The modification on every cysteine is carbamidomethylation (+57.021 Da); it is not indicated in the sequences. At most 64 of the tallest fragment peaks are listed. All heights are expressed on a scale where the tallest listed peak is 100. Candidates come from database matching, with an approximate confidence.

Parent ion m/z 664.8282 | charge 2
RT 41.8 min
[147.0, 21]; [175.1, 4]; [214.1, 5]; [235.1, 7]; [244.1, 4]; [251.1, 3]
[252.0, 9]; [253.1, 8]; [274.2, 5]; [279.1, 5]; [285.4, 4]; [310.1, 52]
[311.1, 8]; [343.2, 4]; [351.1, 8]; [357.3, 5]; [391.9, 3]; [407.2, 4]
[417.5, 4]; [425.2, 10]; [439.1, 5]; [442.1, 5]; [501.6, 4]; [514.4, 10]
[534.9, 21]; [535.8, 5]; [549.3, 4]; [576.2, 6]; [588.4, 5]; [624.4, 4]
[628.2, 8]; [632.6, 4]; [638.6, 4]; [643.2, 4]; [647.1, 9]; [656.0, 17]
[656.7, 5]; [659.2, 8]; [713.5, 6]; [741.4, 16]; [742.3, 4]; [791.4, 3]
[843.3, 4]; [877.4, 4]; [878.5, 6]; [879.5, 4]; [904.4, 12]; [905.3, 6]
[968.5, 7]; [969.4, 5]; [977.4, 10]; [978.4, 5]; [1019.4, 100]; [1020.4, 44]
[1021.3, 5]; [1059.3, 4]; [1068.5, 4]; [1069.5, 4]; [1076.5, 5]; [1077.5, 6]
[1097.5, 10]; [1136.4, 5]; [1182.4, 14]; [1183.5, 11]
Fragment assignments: y1 +K (147.0) | y2 +Y (310.1) | y3 +D (425.2) | y5++ +IY (351.1) | y8 +EDN (1059.3) | b4 (514.4) | b5 +N (628.2) | b6 +I (741.4) | b7 +Y (904.4) | b8 +D (1019.4) | b9 +Y (1182.4) | y3-H2O (407.2) | b2-H2O (252.0) | prec-H2O++ (656.0) | b6 13C (742.3) | b7 13C (905.3) | b8 13C (1020.4) | b9 13C (1183.5)
Putative peptide: LREDNIYDYK, near certain, 99%
Precursor mass error: +0.8 ppm
Cleavages seen: 7 of 9
Species: Filifactor alocis
Observed mass: 1327.642 Da
Order not fixed by the main ion series: L1-R2, E3-D4

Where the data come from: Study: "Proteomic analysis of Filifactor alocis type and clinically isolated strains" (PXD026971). The origin of the sample is Filifactor alocis. For digestion, trypsin was used. Instrument: Orbitrap Fusion; fragmentation: HCD. Fragment masses are of low resolution, good to about 0.5 m/z.